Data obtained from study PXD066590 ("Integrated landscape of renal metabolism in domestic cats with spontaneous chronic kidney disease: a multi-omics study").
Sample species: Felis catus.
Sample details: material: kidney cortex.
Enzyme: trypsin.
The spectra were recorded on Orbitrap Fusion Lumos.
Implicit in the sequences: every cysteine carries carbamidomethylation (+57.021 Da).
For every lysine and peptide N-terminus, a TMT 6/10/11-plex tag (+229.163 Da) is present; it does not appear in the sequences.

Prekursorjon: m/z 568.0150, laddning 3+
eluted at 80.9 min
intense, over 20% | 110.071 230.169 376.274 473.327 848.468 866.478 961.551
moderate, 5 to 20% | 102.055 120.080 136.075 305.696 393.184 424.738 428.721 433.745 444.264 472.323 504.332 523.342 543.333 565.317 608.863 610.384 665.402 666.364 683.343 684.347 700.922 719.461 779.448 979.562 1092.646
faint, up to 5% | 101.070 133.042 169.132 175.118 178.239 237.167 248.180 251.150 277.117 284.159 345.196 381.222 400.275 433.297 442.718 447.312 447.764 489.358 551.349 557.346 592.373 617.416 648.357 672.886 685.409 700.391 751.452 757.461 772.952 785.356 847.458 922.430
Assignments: y1 +K = 376.274; y2 +P = 473.327; y2++ = 237.167; y3 +H = 610.384; y3++ = 305.696; b3 +ATY = 565.317; b4 +T = 666.364; b5 +I = 779.448; b6 +S = 866.478; b7 +I = 979.562; b8 +I = 1092.646; y3-H2O = 592.373; b4-H2O = 648.357; b6-H2O = 848.468; b7-H2O = 961.551; a5 = 751.452; int IH = 251.150; imm H = 110.071; imm Y = 136.075; intact tag = 230.169
Peptide matches:
1) ATYTISIIHPK	99%
Modified residues: only the fixed ones | Formula: C74[13C]8H134N16[15N]2O20 | Bonds covered: 8 of 10 | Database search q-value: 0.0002 | Source protein: Aminopeptidase (ENPEP, A0ABI7YXB6) | Species: Felis catus | Measured neutral mass: 1701.023 Da